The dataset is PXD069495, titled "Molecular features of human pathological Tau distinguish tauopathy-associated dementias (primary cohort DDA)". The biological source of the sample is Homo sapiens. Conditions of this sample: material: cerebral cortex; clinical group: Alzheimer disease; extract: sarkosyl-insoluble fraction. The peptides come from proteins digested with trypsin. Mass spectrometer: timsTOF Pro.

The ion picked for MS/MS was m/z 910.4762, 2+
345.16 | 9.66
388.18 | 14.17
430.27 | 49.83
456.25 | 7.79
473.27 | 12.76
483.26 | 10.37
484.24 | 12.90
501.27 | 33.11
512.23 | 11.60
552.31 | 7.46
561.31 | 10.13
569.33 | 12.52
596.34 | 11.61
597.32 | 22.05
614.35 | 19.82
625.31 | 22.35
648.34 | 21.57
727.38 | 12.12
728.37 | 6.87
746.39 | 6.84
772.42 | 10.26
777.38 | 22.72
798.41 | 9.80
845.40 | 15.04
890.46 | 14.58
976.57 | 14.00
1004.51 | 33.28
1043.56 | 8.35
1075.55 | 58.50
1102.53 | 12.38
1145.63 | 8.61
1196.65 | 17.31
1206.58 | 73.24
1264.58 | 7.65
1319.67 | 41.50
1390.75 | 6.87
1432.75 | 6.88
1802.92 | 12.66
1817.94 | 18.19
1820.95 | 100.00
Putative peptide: SSVNLLMANLESMPVSK (confidence 99%)
Elemental formula: C77H134N20O26S2
Theoretical neutral mass: 1818.9220 Da
Error: +8.7 ppm
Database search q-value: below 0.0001
Observed mass: 1818.938 Da
Order taken from the database: S1-N4, P14-K17
Fragment matches:
388.18  b4
430.27  y4
473.27  a5
483.26  b5-H2O
484.24  b5-NH3
501.27  b5
561.31  y5
596.34  b6-H2O
597.32  b6-NH3
614.35  b6
648.34  y6
727.38  b7-H2O
728.37  b7-NH3
777.38  y7
798.41  b8-H2O
890.46  y8
1004.51  y9
1043.56  b10
1075.55  y10
1206.58  y11
1319.67  y12
1432.75  y13